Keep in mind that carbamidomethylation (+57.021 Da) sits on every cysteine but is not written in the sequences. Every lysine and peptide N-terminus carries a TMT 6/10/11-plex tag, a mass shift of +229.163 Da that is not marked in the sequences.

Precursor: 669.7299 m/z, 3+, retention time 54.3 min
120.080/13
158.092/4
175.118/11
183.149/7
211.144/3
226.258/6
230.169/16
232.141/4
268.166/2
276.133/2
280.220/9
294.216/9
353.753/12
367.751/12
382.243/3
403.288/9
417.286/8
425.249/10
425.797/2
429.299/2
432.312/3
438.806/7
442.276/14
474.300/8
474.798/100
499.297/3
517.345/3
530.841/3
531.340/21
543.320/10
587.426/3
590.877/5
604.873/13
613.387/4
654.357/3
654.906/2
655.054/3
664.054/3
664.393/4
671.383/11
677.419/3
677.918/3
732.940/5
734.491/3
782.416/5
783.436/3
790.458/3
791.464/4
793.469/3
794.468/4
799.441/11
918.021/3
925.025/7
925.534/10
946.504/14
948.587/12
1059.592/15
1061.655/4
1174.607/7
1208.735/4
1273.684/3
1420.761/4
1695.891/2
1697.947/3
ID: KFVDIFQQTPLGR (confident)
Share of listed intensity explained: 73%
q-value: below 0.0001
Protein match: E3 ubiquitin-protein ligase RNF213 (RNF213, Q63HN8)
Neutral mass: 2006.168 Da
Stretches of unproven order: P10-L11
Ion assignments: b4++ (474.798); b5++ (531.340); tag ion (230.169); y9+ (1059.592); y8+ (946.504); y4+ (442.276); imm. F (120.080); b6++ (604.873); b2++ (367.751); b4+ (948.587); y7+ (799.441); y6+ (671.383); y1+ (175.118); y4-NH3+ (425.249); y5+ (543.320); b1++ (294.216); b3++ (417.286); y10+ (1174.607); int(PL-CO) (183.149); b8++ (732.940); y7-NH3+ (782.416); y12+ (1420.761); y2+ (232.141); y1-NH3+ (158.092); b6+ (1208.735); parent-NH3+++ M+1 (664.393); b1+ (587.426); y6-NH3+ (654.357); y11+ (1273.684); int(PL) (211.144); parent-NH3+++ (664.054); b2+ (734.491); int(FQ) (276.133); int(PLG) (268.166)

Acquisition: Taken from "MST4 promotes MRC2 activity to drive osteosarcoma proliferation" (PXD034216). The specimen is from Homo sapiens. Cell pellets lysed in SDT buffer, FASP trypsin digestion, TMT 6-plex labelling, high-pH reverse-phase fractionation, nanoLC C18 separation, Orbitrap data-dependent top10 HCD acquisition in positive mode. The sample: strain: SaOS-2; material: osteosarcoma cells; tmt mix: MST4 overexpression and empty vector control, three replicates each. Peptides were generated by digestion with trypsin. Instrument: Orbitrap Fusion; fragmentation: HCD.